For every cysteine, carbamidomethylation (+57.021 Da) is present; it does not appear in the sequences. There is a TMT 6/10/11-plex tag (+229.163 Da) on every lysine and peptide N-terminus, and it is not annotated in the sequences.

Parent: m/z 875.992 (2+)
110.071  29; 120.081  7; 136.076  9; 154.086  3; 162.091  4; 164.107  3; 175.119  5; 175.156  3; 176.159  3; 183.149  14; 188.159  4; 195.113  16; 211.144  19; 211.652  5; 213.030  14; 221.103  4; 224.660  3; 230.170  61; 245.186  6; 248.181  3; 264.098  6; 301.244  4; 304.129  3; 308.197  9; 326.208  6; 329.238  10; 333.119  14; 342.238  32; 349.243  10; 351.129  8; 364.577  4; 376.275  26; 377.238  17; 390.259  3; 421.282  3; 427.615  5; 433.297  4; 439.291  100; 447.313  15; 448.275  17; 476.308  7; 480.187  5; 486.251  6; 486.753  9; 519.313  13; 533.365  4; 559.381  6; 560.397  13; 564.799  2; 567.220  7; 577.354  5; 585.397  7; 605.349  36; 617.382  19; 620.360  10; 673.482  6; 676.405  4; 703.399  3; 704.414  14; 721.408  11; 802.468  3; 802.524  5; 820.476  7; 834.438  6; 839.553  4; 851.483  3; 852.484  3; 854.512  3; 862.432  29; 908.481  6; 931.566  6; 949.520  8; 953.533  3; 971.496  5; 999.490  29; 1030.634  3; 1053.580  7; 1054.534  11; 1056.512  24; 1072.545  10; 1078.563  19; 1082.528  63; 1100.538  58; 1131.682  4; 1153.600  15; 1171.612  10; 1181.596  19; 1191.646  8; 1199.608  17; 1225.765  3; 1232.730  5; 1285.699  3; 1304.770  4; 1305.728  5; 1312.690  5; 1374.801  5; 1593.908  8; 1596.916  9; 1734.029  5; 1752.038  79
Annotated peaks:
439.291,y4
1082.528,b7-18
230.170,cleaved tag
1100.538,b7
605.349,b3
342.238,y3
999.490,b6
110.071,immonium H
862.432,b5
1181.596,b8-18
1199.608,b8
329.238,b1
1072.545,a7
1171.612,a8
308.197,internal-IPP
120.081,immonium F
476.308,b2
834.438,a5
245.186,y2
577.354,a3
971.496,a6
1312.690,b9
301.244,a1
421.282,y4-18
Interpretation: VFEPCHTVIPPLL
Confidence in the match: confident, 99%
Modified residues: only the fixed ones
Chemical formula: C80[13C]4H132N17[15N]O20S
Bonds covered: 10 of 12
Protein match: Mucin-5AC (MUC5AC, P98088)
Protein positions: 5154-5166
Precursor neutral mass: 1749.969 Da
Termini: one end was not made by the enzyme
Stretches of unproven order: P4-C5

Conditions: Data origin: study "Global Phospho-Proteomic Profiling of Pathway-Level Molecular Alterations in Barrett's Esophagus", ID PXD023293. In terms of species, the sample is from Homo sapiens. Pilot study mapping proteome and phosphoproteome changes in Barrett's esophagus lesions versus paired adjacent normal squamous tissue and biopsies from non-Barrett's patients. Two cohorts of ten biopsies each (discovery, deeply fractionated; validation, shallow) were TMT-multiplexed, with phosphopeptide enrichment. Conditions of this sample: material: esophageal biopsy; multiplexed: Barrett's esophagus, paired adjacent normal and non-Barrett's control biopsies. The protein sample was treated with trypsin for digestion. Mass spectrometer: Q Exactive HF-X. Multiply charged fragments may be listed at their singly charged m/z, since the data were charge-deconvoluted.